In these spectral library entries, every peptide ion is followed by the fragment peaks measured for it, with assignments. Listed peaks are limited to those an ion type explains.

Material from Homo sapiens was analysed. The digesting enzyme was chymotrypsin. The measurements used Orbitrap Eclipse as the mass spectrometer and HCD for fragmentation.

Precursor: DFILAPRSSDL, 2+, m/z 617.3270
```
(120.081 5) (Imm-F)
(132.102 2) (y1)
(157.133 3) (int(LA-CO))
(185.128 4) (int(LA))
(199.180 7) (int(IL-CO))
(227.176 5) (int(IL))
(235.108 71) (a2)
(263.103 46) (b2)
(376.187 24) (b3)
(489.272 4) (b4)
(543.254 5) (int(PRSSD))
(657.322 3) (y6-NH3)
(674.348 61) (y6)
(727.374 10) (y7-H2O)
(745.384 78) (y7)
(840.459 3) (y8-H2O)
(858.469 100) (y8)
(971.550 24) (y9)
```
Reliability: near certain

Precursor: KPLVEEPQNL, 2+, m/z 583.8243
```
(226.155 11) (b2)
(229.118 20) (y2-NH3)
(246.145 27) (y2)
(438.308 31) (b4)
(471.255 21) (y4)
(567.349 18) (b5)
(678.380 13) (b6-H2O)
(696.392 100) (b6)
(793.443 12) (b7)
(921.505 50) (b8)
(1035.543 10) (b9)
```
Reliability: near certain

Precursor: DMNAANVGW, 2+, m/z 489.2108
```
(159.091 58) (Imm-W)
(205.097 99) (y1)
(219.080 61) (a2)
(244.107 15) (y2-H2O)
(247.075 16) (b2)
(262.119 100) (y2)
(361.119 36) (b3)
(371.168 17) (int(NAAN))
(432.157 34) (b4)
(503.196 24) (b5)
(600.210 18) (b6-NH3)
(617.238 18) (b6)
```
Reliability: near certain

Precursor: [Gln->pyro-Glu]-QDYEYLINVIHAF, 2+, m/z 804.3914
```
(120.081 6) (Imm-F)
(136.075 85) (Imm-Y)
(209.103 24) (int(HA))
(214.118 6) (int(NV))
(228.134 9) (int(IN))
(249.160 6) (int(YL-CO))
(251.150 15) (int(IH))
(265.118 7) (int(YE-CO))
(277.155 6) (int(YL))
(293.113 68) (int(YE))
(322.187 7) (int(IHA))
(327.203 14) (int(INV))
(341.217 8) (int(LIN))
(350.220 7) (int(VIH))
(362.135 27) (a3)
(374.182 73) (y3)
(390.129 49) (b3)
(440.288 13) (int(LINV))
(456.174 8) (int(YEY))
(464.263 15) (int(NVIH))
(487.266 20) (y4)
(491.179 11) (a4)
(519.172 100) (b4)
(586.333 14) (y5)
(654.245 8) (a5)
(682.236 32) (b5)
(700.378 28) (y6)
(795.318 10) (b6)
(813.461 27) (y7)
(926.549 16) (y8)
(1089.609 9) (y9)
(1090.614 11) (y9 isotope)
```
Reliability: near certain